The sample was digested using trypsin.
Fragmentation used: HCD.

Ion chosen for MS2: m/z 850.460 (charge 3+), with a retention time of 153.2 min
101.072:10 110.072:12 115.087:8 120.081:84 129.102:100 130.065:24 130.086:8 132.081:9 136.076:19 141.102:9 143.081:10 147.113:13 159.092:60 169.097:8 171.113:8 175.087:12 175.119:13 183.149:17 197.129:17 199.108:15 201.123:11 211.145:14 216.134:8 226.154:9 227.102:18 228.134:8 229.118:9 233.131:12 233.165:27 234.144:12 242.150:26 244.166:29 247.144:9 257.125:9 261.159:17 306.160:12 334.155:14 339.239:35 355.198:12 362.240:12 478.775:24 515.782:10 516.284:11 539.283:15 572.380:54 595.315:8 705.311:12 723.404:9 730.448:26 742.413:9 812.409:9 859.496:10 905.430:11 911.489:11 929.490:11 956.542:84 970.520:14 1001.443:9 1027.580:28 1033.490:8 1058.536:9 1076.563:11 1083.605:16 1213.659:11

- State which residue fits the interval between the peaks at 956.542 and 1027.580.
  gap=71.038; residue=alanine (A); residue mass=71.037

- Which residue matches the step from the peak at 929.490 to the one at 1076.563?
  Subtraction gives 147.073, which matches the residue mass of phenylalanine (F) (147.068).

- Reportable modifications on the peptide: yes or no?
  The answer is no.

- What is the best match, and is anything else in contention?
  ESKKEDLVFIFWAPESAPLKSK [99%]

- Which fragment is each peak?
  120.081: immonium F
129.102: y1-H2O
130.086: y1-NH3
141.102: internal-AP-CO
147.113: y1
159.092: immonium W
169.097: internal-AP
183.149: internal-PL-CO
199.108: internal-PE-CO
201.123: internal-DL-CO
211.145: internal-PL
216.134: y2-H2O
227.102: internal-PE
228.134: b4-H2O++
229.118: internal-DL
233.165: internal-FI-CO
234.144: y2
247.144: internal-VF
261.159: internal-FI
306.160: internal-FW-CO
334.155: internal-FW
339.239: internal-PLK
362.240: y3
478.775: y9++
572.380: y5
730.448: y7
812.409: b7-H2O
859.496: y8
911.489: b8-H2O
929.490: b8
956.542: y9
1027.580: y10
1076.563: b9
1213.659: y11

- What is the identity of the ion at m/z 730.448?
  For m/z 730.448, the assignment is y7: the last 7 residues (SAPLKSK), charge 1+.

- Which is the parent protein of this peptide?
  Cofilin-1 (CFL1, P23528), residues 93 to 114; it is shared, with other genes numbering 1.

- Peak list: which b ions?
  b8 and b9.